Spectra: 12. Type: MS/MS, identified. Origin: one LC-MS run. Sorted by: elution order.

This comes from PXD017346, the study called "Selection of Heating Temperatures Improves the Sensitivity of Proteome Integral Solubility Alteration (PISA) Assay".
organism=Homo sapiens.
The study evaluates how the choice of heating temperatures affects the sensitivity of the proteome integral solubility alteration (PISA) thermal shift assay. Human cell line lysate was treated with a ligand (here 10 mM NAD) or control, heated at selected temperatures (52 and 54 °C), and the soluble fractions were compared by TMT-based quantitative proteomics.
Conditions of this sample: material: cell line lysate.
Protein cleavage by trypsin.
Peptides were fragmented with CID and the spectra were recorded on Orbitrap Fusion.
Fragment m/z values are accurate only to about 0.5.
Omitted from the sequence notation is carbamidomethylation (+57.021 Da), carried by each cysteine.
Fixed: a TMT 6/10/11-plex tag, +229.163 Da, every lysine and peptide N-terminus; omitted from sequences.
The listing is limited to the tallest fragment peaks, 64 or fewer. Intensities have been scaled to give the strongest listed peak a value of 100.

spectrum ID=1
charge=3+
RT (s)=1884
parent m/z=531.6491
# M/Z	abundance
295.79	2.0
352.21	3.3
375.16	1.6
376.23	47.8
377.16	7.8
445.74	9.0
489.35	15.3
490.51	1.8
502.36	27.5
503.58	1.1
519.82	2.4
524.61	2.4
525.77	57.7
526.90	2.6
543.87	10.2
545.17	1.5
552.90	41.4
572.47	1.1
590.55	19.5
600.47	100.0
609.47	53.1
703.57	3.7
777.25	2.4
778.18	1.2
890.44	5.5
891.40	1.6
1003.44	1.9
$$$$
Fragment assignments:
y1: 376.23
y2: 489.35
y3: 590.55
y3²⁺: 295.79
y4: 703.57
y4²⁺: 352.21
b5: 777.25
b6: 890.44
b6²⁺: 445.74
b7: 1003.44
b7²⁺: 502.36
b8²⁺: 552.90
b9²⁺: 609.47
b8-H2O²⁺: 543.87
b9-H2O²⁺: 600.47
precursor-H2O³⁺: 525.77
y1+i: 377.16
y2+i: 490.51
b5+i: 778.18
b6+i: 891.40
Leading candidate: EGETMILTLK [99%]
Precursor error: -0.4 ppm
From protein: U4/U6.U5 tri-snRNP-associated protein 1 (SART1, O43290)
Species: Homo sapiens
Neutral mass: 1591.925 Da
Order taken from the database: E1-M5

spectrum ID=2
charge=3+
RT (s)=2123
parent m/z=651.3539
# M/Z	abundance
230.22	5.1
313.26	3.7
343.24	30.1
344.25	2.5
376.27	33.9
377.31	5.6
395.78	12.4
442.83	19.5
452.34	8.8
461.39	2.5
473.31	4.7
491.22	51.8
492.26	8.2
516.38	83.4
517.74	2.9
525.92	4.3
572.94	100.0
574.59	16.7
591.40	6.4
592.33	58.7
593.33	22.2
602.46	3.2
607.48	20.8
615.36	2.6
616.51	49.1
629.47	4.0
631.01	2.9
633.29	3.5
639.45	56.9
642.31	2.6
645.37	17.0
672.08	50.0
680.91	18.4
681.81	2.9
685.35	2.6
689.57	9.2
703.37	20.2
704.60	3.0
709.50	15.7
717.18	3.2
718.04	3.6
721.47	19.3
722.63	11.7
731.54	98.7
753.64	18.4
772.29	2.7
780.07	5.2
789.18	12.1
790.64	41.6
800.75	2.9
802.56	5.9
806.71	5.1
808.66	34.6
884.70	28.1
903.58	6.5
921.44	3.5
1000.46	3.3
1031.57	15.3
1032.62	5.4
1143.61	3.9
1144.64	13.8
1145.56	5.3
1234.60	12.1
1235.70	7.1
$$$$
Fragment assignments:
y1: 376.27
y2: 491.22
y3: 592.33
y4: 721.47
y6: 921.44
y6²⁺: 461.39
b1: 343.24
b6²⁺: 442.83
b7: 1031.57
b7²⁺: 516.38
b8: 1144.64
b8²⁺: 572.94
b9²⁺: 616.51
b10²⁺: 680.91
b11²⁺: 731.54
b12²⁺: 789.18
y2-H2O: 473.31
y4-H2O: 703.37
y6-H2O²⁺: 452.34
y7-H2O²⁺: 525.92
y8-H2O²⁺: 591.40
b9-H2O²⁺: 607.48
b10-H2O²⁺: 672.08
b12-H2O²⁺: 780.07
precursor-H2O³⁺: 645.37
y1+i: 377.31
y2+i: 492.26
y3+i: 593.33
y4+i: 722.63
b7+i: 1032.62
b8+i: 1145.56
Leading candidate: IPPSEMFLSETDK [99%]
Precursor error: +1.1 ppm
From protein: Cysteine--tRNA ligase, cytoplasmic (CARS1, P49589)
Species: Homo sapiens
Neutral mass: 1951.040 Da
Order taken from the database: P2-M6

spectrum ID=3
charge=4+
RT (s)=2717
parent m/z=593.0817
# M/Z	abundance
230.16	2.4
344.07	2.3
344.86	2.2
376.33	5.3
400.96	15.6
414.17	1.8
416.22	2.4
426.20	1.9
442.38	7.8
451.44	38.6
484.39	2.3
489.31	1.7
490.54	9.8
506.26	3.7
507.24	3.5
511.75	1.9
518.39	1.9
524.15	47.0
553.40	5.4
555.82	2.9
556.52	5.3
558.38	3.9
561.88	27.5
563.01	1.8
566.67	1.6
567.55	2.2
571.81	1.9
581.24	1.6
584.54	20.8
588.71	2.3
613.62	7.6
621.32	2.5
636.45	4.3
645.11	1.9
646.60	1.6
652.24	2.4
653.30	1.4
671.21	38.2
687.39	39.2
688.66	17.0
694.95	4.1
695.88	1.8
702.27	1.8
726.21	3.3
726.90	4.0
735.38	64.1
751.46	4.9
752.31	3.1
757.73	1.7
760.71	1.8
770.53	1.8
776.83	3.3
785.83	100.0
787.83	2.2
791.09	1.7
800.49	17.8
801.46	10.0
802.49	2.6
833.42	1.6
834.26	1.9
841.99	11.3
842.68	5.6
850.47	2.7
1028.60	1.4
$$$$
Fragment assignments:
y3: 416.22
y4: 553.40
y6: 751.46
y6²⁺: 376.33
y9²⁺: 555.82
y10²⁺: 613.62
y11²⁺: 671.21
y12²⁺: 735.38
y12³⁺: 490.54
y13²⁺: 785.83
y13³⁺: 524.15
y14²⁺: 841.99
y14³⁺: 561.88
b4: 558.38
b5: 687.39
b6: 800.49
b6²⁺: 400.96
b7²⁺: 451.44
b10-H2O²⁺: 621.32
b11-H2O²⁺: 694.95
y6+i: 752.31
b6+i: 801.46
Leading candidate: LASGEITQDDFLVVVHQIR [99%]
Precursor error: +1.0 ppm
From protein: Pre-mRNA cleavage complex 2 protein Pcf11 (PCF11, O94913)
Species: Homo sapiens
Neutral mass: 2368.298 Da
Order taken from the database: L1-G4, F11-V13, Q17-R19

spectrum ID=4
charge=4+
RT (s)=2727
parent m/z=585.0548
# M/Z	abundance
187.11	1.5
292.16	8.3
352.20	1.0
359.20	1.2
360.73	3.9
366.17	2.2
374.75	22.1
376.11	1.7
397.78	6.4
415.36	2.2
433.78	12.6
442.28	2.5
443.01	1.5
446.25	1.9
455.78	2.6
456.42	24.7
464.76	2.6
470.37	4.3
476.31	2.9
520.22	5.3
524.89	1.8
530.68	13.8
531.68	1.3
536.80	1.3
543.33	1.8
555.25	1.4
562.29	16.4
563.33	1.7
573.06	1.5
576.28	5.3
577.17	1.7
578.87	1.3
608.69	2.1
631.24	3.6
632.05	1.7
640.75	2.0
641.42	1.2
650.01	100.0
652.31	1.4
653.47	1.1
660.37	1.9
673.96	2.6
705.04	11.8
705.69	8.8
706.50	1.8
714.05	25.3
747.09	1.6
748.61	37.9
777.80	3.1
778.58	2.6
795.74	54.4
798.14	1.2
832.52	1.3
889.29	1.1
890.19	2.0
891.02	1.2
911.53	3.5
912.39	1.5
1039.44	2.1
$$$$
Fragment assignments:
y12²⁺: 650.01
y12³⁺: 433.78
y13²⁺: 714.05
y14²⁺: 795.74
y14³⁺: 530.68
b2: 415.36
b3: 562.29
b4: 748.61
b4²⁺: 374.75
b5: 911.53
b5²⁺: 456.42
b6: 1039.44
b13²⁺: 890.19
y13-H2O²⁺: 705.04
y13-NH3²⁺: 705.69
b3+i: 563.33
b5+i: 912.39
Leading candidate: ANFWYQPSFHGVDLSALR [99%]
Precursor error: -0.2 ppm
From protein: Histone-arginine methyltransferase CARM1 (CARM1, Q86X55)
Species: Homo sapiens
Neutral mass: 2336.190 Da
Order taken from the database: A1-N2, P7-D13, L14-R18

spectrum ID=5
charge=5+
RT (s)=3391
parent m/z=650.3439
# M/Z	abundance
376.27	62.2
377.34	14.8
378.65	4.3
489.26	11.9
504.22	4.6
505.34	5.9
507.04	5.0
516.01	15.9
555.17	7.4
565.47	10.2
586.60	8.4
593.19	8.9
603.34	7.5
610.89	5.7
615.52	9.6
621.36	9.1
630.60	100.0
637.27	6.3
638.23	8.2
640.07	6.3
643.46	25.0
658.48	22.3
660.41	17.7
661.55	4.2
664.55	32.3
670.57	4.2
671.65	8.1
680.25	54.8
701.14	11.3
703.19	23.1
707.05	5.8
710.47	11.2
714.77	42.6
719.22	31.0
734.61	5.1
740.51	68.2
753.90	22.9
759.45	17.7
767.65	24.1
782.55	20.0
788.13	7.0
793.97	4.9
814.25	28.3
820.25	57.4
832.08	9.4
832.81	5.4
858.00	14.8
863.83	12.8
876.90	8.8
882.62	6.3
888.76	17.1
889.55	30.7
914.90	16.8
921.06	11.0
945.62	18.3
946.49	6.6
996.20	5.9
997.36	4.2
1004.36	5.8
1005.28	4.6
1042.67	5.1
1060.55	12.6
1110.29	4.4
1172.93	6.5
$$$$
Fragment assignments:
y1: 376.27
y2: 489.26
y3: 603.34
y4: 660.41
y9²⁺: 565.47
y11²⁺: 680.25
y14²⁺: 858.00
y18²⁺: 1110.29
b9²⁺: 637.27
b10²⁺: 703.19
b11²⁺: 767.65
b12²⁺: 832.08
b13²⁺: 888.76
b14²⁺: 945.62
b15²⁺: 996.20
y4-NH3: 643.46
b6-H2O: 882.62
y1+i: 377.34
y4+i: 661.55
Leading candidate: ITNDAREDEMEENLTQVGSILGNLK [99%]
Precursor error: +0.7 ppm
From protein: Synaptosomal-associated protein 23 (SNAP23, O00161)
Species: Homo sapiens
Neutral mass: 3246.683 Da
Order taken from the database: I1-E7, D8-E9, V17-L21

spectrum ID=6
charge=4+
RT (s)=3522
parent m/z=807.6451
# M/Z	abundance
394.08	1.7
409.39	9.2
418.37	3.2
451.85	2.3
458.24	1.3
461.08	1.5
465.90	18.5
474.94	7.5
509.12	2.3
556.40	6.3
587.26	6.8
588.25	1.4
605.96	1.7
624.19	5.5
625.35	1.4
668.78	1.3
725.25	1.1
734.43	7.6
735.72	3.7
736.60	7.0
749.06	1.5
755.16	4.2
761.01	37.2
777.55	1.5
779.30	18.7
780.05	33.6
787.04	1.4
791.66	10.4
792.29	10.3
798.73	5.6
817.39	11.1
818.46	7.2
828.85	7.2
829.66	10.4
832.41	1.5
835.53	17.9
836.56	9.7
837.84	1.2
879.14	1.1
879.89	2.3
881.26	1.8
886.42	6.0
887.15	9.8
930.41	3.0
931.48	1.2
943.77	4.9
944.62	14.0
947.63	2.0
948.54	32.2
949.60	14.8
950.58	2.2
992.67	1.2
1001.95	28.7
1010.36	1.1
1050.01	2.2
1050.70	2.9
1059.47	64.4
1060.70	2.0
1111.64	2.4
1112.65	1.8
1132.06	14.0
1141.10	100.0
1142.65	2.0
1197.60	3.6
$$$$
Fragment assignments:
y4: 556.40
y13²⁺: 779.30
y14²⁺: 828.85
y15²⁺: 886.42
y18²⁺: 1059.47
y19³⁺: 761.01
b3: 587.26
b4: 734.43
b5: 835.53
b6: 948.54
b7: 1111.64
b5-H2O: 817.39
y17²⁺ or b15²⁺: 1001.95
b3+i: 588.25
b5-H2O+i: 818.46
b5+i: 836.56
b6+i: 949.60
b7+i: 1112.65
Leading candidate: DLEFTIYDDDDVSPFLEGLEERPQR [99%]
Precursor error: +0.1 ppm
From protein: Proteasome subunit alpha type-1 (PSMA1, P25786)
Species: Homo sapiens
Neutral mass: 3226.551 Da
Order taken from the database: D1-E3, S13-E21, R22-R25

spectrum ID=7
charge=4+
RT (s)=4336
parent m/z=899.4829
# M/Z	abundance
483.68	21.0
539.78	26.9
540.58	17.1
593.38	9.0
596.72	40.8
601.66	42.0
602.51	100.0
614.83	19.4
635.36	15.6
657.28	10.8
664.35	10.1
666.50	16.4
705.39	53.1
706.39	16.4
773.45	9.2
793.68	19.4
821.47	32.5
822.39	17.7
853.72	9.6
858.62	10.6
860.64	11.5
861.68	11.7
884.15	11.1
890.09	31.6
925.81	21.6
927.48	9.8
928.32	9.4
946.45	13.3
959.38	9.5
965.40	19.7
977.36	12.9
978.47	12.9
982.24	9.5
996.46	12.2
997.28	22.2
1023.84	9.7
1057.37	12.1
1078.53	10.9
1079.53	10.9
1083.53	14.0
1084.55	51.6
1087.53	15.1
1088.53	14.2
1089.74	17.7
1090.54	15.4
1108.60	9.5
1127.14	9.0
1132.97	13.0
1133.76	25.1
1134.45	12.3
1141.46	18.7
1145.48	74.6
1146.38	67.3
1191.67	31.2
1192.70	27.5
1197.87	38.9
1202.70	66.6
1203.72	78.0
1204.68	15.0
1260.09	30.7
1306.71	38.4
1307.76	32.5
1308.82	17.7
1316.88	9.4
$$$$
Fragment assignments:
y5: 635.36
y7: 821.47
y11: 1202.70
y18²⁺: 996.46
y21²⁺: 1145.48
b4: 705.39
b7: 1078.53
b8: 1191.67
b9: 1306.71
b17²⁺: 1083.53
b4+i: 706.39
y7+i: 822.39
b8+i: 1192.70
b9+i: 1307.76
Leading candidate: M[+15.9949]LSQPYLLDPSITLGQYVQPQGVSVVDFVR [90%]
Precursor error: +0.5 ppm
From protein: Elongation factor Ts, mitochondrial (TSFM, P43897)
Species: Homo sapiens
Neutral mass: 3593.902 Da
Order taken from the database: M1-Q4, P5-L7, P10-I12, T13-Y17, V18-Q19, P20-V23, S24-V25, V26-R30

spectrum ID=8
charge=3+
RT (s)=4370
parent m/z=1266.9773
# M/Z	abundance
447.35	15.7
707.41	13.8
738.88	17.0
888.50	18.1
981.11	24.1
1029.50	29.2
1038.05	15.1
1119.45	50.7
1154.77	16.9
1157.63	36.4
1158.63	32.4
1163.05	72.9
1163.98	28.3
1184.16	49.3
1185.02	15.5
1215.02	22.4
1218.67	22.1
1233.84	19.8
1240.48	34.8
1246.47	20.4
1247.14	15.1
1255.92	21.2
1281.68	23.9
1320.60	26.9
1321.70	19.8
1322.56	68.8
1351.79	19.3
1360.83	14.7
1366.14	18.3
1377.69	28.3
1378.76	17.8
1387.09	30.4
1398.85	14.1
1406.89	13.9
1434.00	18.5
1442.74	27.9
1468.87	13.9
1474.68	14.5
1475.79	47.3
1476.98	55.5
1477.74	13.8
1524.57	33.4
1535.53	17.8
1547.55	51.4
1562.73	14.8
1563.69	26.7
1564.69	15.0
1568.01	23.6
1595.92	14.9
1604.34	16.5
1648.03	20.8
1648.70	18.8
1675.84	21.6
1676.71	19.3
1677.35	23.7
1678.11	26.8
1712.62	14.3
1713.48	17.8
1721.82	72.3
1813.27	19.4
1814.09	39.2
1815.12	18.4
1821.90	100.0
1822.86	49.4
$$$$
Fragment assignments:
y2: 447.35
y4: 707.41
y9: 1281.68
y10: 1378.76
y11: 1475.79
y15²⁺: 981.11
y16²⁺: 1038.05
y17²⁺: 1119.45
y19²⁺: 1240.48
y22²⁺: 1442.74
b6: 1029.50
b7: 1157.63
b8: 1320.60
b10: 1562.73
b16²⁺: 1163.05
y10-H2O: 1360.83
b12-NH3: 1821.90
b26²⁺ or y26-NH3²⁺: 1712.62
b7+i: 1158.63
b12-NH3+i: 1822.86
Leading candidate: EFCSYLQYLEYLSQNRPPPNAYELFAK [99%]
Precursor error: -1.8 ppm
From protein: Protein arginine N-methyltransferase 5 (PRMT5, O14744)
Species: Homo sapiens
Neutral mass: 3797.910 Da
Order taken from the database: E1-Y5, L9-E10, S13-R16, P19-E23, L24-F25, A26-K27

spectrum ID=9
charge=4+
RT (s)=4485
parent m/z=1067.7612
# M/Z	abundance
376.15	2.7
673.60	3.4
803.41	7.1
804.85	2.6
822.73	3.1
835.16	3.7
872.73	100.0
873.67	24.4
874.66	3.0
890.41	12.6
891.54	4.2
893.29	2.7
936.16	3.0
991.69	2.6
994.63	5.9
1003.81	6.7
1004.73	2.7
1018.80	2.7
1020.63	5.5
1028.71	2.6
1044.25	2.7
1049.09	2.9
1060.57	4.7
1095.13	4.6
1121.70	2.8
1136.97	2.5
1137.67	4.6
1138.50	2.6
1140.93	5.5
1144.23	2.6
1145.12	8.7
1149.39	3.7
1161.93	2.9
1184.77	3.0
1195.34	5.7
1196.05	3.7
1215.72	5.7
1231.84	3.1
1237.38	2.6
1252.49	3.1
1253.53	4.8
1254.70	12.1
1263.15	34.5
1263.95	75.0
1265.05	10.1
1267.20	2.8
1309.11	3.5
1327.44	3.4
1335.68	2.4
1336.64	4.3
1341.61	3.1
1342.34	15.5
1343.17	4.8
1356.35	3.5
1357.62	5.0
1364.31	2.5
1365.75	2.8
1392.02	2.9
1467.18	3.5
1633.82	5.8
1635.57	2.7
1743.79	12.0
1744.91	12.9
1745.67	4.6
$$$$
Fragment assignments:
y7: 803.41
y8: 890.41
y10: 1060.57
y23²⁺: 1263.15
b9: 1137.67
b10: 1252.49
b14: 1743.79
b14²⁺: 872.73
b19²⁺: 1145.12
b9+i: 1138.50
b14+i: 1744.91
Leading candidate: LFGGSSDLMDYDNVPTTVFTPLEYGCVGLSEEEAVAR [90%]
Precursor error: -0.5 ppm
From protein: Thioredoxin reductase 2, mitochondrial (TXNRD2, Q9NNW7)
Species: Homo sapiens
Neutral mass: 4267.016 Da
Order taken from the database: L1-M9, Y11-V14, P15-F19, T20-V27, G28-L29, E31-R37

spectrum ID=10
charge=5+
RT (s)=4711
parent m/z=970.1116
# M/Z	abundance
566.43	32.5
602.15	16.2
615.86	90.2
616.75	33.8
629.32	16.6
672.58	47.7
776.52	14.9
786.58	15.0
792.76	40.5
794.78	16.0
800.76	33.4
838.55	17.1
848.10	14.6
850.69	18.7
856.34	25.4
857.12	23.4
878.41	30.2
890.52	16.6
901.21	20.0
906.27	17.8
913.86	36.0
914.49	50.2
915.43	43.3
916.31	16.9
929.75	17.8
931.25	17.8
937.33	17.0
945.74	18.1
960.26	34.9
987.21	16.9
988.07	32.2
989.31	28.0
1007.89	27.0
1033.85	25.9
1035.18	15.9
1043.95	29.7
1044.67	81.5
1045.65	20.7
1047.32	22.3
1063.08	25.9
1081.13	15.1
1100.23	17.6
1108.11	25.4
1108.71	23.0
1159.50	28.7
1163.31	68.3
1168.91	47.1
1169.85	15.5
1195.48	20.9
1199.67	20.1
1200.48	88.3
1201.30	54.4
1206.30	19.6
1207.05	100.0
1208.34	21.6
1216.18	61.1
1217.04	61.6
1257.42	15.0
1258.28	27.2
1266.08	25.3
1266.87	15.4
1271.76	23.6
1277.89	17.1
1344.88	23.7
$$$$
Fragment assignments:
y18²⁺: 1108.11
y20²⁺: 1216.18
y23²⁺: 1344.88
y30³⁺: 1168.91
b4: 629.32
b5: 776.52
y21²⁺ or b21²⁺: 1266.08
Leading candidate: TNIAFLQNVLNNQQFLAGTVDTQFIDENPELFQLRPAQNR [90%]
Precursor error: +3.6 ppm
From protein: Pyruvate carboxylase, mitochondrial (PC, P11498)
Species: Homo sapiens
Neutral mass: 4845.522 Da
Order taken from the database: T1-A4, L6-L10, N11-A17, G18-V20, D21-T22, Q23-R40

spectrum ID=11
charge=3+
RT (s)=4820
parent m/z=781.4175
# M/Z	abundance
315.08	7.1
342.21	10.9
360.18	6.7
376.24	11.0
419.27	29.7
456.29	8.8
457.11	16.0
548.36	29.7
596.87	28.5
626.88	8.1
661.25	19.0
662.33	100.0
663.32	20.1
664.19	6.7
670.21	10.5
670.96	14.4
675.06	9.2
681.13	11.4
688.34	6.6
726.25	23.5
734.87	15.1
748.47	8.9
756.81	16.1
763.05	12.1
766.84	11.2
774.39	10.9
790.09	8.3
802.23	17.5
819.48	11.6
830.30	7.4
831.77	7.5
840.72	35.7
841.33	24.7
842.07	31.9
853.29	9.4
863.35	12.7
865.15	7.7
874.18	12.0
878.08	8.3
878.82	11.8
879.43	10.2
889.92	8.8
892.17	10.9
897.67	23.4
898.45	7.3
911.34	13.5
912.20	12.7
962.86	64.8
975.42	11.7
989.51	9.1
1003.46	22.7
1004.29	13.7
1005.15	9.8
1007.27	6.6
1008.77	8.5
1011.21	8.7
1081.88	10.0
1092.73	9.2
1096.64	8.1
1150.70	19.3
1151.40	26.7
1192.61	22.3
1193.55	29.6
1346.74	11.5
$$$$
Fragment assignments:
y3: 419.27
y5: 661.25
y6: 774.39
y7: 911.34
y7²⁺: 456.29
y10: 1192.61
y10²⁺: 596.87
y11²⁺: 670.21
y12²⁺: 734.87
y14²⁺: 840.72
b4: 662.33
b7: 1003.46
b8: 1150.70
b10²⁺: 681.13
b15²⁺: 962.86
b16²⁺: 1011.21
y14-H2O²⁺: 831.77
a1: 315.08
a7: 975.42
y4 or y9²⁺: 548.36
b4+i: 663.32
b7+i: 1004.29
Leading candidate: LFGDPDEFPLAHLLEPFR [99%]
Precursor error: -0.1 ppm
From protein: Programmed cell death protein 7 (PDCD7, Q8N8D1)
Species: Homo sapiens
Neutral mass: 2341.231 Da
Order taken from the database: L1-D4, P5-D6, P9-L10, L14-E15, F17-R18

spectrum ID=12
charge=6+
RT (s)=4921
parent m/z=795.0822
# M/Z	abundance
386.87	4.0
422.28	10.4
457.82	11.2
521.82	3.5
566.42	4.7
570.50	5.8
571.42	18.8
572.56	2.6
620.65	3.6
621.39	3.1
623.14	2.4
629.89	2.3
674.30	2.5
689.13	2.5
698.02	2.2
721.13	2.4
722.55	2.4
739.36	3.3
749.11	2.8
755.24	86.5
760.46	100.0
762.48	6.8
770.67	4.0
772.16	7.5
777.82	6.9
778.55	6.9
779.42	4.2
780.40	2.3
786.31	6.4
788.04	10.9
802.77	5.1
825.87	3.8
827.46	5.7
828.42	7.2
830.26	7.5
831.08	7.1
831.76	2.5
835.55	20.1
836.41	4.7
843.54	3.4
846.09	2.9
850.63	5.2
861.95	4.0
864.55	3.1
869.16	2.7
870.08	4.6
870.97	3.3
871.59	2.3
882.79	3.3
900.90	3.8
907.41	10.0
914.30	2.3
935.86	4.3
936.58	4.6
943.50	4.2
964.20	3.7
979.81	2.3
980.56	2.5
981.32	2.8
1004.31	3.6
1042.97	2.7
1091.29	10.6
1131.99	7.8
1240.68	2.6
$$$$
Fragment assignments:
y17²⁺: 1091.29
b7: 843.54
b7²⁺: 422.28
b8²⁺: 457.82
b10²⁺: 571.42
b11: 1240.68
Leading candidate: GSTPEAAAQVVQWVSFADSDIVPPASTWVFPTLGIM[+15.9949]HHNK [85%]
Precursor error: +1.7 ppm
From protein: Elongation factor 1-gamma (EEF1G, P26641)
Species: Homo sapiens
Neutral mass: 4764.450 Da
Order taken from the database: G1-A7, Q9-V10, Q12-P23, P24-K40